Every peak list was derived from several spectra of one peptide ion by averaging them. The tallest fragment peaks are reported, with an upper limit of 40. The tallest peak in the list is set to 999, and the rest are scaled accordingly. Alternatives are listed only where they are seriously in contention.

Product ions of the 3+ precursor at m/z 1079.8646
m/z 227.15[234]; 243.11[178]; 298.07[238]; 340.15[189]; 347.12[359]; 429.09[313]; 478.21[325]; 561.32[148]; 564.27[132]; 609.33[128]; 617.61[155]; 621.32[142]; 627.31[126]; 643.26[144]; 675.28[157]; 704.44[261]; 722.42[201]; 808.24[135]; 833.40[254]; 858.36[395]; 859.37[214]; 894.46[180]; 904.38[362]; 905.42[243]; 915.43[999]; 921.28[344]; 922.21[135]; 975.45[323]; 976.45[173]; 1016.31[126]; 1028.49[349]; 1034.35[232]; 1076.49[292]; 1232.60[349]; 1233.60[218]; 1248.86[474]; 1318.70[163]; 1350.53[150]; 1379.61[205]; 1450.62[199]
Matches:
1. EM[Oxidation]EGSEEIIEADLVLLAM[Oxidation]GFLGPEATIAEK (90%)
Chemical formula: C141H229N31O51S2
Calculated mass: 3236.5720 Da
Bond coverage: 13 of 29
Residues whose order the peaks leave open: E1-E6, E10-D12, L13-L16, G19-F20, P23-A25, T26-I27, A28-K30
Matched peaks:
- 347.12: y3
- 561.32: y5
- 858.36: y8
- 915.43: y9
- 1028.49: y10
- 1232.60: y12
- 1379.61: y13
- 1450.62: y14
- 340.15: b6++
- 808.24: b7
- 921.28: b8
- 1034.35: b9
- 675.28: b12++
- 894.46: b16++
- 1016.31: b9-H2O
- 859.37: y8 isotope
- 922.21: b8 isotope
- 1233.60: y12 isotope

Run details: Source species: Zea mays. The technique used to fragment the peptides was HCD. Expect fragment mass errors of up to 0.5 m/z.